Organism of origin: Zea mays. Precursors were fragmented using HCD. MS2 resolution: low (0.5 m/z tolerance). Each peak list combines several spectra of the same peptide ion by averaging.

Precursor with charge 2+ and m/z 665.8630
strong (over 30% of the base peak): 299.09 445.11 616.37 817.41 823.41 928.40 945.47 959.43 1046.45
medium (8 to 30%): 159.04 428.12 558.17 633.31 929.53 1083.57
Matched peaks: y5 = 633.31, y7 +LA = 817.41, y8 +Q = 945.47
Best hit: FTHQLAMELIK 90%
Modifications: none; Share of listed intensity explained: 33%; Cleavages seen: 3 of 10; Order not fixed by the main ion series: F1-H3, L5-A6, M7-K11